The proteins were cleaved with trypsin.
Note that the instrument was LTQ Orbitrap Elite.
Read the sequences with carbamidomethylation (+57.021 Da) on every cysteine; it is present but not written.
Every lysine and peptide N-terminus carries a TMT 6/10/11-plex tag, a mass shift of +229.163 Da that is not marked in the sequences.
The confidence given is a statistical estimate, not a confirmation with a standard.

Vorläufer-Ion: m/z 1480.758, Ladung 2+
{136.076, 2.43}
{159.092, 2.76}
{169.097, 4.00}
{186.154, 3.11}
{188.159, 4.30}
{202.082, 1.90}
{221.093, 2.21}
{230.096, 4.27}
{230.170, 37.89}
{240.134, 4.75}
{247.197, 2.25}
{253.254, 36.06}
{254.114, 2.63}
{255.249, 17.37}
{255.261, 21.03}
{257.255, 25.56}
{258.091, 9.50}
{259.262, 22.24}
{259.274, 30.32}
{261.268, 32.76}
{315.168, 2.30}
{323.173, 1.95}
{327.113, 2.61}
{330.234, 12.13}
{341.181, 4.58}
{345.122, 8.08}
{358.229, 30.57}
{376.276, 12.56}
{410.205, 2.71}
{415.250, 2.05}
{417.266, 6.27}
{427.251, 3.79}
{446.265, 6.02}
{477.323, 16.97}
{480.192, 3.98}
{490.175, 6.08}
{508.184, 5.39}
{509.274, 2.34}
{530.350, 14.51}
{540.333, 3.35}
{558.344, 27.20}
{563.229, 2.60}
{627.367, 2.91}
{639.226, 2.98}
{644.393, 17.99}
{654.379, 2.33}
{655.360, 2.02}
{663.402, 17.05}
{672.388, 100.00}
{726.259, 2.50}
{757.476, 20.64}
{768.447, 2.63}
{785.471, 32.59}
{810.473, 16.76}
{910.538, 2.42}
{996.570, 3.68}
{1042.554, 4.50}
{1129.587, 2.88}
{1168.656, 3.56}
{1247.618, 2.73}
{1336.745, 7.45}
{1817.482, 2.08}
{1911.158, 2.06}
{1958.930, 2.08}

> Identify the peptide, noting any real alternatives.
QSINIPCSYMSNPAATSVFWTK (confidence 99%)

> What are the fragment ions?
immonium Y at 136.08 | immonium W at 159.09 | int. PA at 169.10 | int. SN at 202.08 | int. PC-28 at 230.10 | cleaved tag at 230.17 | int. PAA at 240.13 | int. PC at 258.09 | int. SIN at 315.17 | int. PCS-18 at 327.11 | a1 at 330.23 | int. PAAT at 341.18 | int. PCS at 345.12 | b1 at 358.23 | y1 at 376.28 | a2 at 417.27 | b2-18 at 427.25 | y2 at 477.32 | int. PCSY at 508.18 | a3 at 530.35 | b3-18 at 540.33 | b3 at 558.34 | int. PCSYM at 639.23 | a4 at 644.39 | b4-18 at 654.38 | b4-17 at 655.36 | y3 at 663.40 | b4 at 672.39 | int. PCSYMS at 726.26 | a5 at 757.48 | b5-17 at 768.45 | b5 at 785.47 | y4 at 810.47 | y6 at 996.57 | b7 at 1042.55 | b8 at 1129.59 | y8 at 1168.66 | y10 at 1336.75

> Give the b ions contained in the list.
b1, b3, b4, b5, b7 and b8.